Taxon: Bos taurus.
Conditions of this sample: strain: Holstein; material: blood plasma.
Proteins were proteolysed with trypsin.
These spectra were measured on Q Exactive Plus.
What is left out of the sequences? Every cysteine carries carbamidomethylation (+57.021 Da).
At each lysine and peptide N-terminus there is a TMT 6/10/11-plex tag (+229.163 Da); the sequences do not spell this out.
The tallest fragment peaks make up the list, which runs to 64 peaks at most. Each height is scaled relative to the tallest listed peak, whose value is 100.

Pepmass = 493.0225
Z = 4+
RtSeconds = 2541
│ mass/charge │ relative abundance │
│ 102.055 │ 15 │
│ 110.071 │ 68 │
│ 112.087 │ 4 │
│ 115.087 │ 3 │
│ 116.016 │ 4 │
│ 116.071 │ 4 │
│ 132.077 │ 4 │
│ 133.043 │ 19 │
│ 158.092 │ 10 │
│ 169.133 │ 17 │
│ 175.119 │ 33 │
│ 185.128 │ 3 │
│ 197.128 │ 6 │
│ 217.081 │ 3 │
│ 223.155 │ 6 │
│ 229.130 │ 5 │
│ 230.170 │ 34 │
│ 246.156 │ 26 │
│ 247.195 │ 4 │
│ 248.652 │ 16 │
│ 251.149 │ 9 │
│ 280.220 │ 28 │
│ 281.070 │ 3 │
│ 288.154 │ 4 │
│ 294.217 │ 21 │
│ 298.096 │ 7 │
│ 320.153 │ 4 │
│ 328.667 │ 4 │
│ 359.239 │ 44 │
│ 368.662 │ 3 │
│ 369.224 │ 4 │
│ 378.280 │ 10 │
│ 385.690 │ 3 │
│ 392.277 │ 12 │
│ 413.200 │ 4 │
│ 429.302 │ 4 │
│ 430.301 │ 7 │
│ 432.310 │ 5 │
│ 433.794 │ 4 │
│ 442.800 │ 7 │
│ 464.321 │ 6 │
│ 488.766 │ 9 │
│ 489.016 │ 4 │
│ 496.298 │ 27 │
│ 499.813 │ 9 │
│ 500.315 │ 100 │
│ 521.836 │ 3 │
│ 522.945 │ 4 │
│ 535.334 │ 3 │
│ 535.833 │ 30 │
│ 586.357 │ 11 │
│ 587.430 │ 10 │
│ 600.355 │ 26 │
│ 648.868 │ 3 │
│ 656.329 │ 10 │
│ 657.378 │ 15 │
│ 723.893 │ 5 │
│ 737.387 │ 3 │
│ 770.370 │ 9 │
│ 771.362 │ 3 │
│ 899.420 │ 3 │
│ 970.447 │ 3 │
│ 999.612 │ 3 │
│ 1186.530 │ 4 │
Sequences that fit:
#1 KPVTDAENCHLAR (0.99)
Modifications: only the fixed ones; Formula: C78[13C]8H143N23[15N]2O25S; Calculated monoisotopic mass: 1968.0617 Da; Error: -0.4 ppm; Backbone bonds with an ion: 11 of 12; From protein: Serotransferrin (TF, Q29443); Taxon: Bos taurus; Precursor neutral mass: 1968.061 Da; Residues the ladder does not order: P2-V3
Matched peaks: 500.315 b5++ | 110.071 immonium H | 359.239 y3 | 230.170 tag ion | 175.119 y1 | 535.833 b6++ | 496.298 y4 | 246.156 y2 | 600.355 b7++ | 294.217 b1++ | 133.043 immonium C(cam) | 169.133 internal PV-CO | 248.652 y4++ | 102.055 immonium E | 657.378 b8++ | 392.277 b3++ | 587.430 b1 | 656.329 y5 | 158.092 y1-NH3 | 770.370 y6 | 488.766 precursor-NH3++++ | 251.149 internal HL | 442.800 b4++ | 298.096 internal CH | 223.155 internal HL-CO | 197.128 internal PV | 229.130 y2-NH3 | 1186.530 y10 | 433.794 b4-H2O++ | 328.667 y5++ | 489.016 precursor-NH3++++ iso1 | 320.153 y5-NH3++ | 112.087 immonium R-NH3 | 413.200 internal PVTD | 648.868 b8-NH3++ | 899.420 y7 | 385.690 y6++ | 737.387 b9++ | 185.128 internal LA | 970.447 y8 | 217.081 internal TD